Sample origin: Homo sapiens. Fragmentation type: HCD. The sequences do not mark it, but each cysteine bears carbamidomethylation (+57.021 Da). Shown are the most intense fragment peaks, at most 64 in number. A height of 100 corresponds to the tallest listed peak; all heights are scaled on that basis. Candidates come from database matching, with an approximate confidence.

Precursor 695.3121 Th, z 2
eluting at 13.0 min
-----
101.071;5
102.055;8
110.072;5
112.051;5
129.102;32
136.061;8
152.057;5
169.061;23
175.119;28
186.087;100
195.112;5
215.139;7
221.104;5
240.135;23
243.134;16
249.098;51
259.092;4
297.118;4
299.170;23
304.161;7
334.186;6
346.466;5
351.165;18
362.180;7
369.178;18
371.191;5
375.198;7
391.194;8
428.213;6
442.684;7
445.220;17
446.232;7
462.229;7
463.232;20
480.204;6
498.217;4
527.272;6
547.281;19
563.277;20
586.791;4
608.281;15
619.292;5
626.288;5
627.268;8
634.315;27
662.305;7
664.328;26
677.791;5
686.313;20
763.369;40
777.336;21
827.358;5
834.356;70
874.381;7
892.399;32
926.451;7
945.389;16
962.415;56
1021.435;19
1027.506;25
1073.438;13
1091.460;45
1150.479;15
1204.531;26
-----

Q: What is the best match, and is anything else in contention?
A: GQLEQGDDTAAER
Assignment confidence: probable, 90%
Next best: none

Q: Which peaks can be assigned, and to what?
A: 186.087 b(2), 834.356 y(8), 962.415 y(9), 1091.460 y(10), 175.119 y(1), 1204.531 y(11), 169.061 b(2)-NH3, 299.170 b(3), 777.336 y(7), 686.313 prec-H2O^2, 547.281 y(5), 243.134 int. LE, 945.389 y(9)-NH3, 1073.438 y(10)-H2O, 102.055 immonium E, 304.161 y(2), 215.139 int. LE-CO, 446.232 y(4), 662.305 y(6), 375.198 y(3), 428.213 b(4), 371.191 int. QLE, 101.071 immonium Q

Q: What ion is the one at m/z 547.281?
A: The ion observed at m/z 547.281 is y(5). It represents the last 5 residues (TAAER), charge 1+.

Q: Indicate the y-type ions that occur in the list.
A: y1, y2, y3, y4, y5, y6, y7, y8, y9, y10 and y11.

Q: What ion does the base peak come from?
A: m/z 186.087 = b(2); the first 2 residues (GQ), charge 1+.

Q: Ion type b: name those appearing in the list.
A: b2, b3 and b4.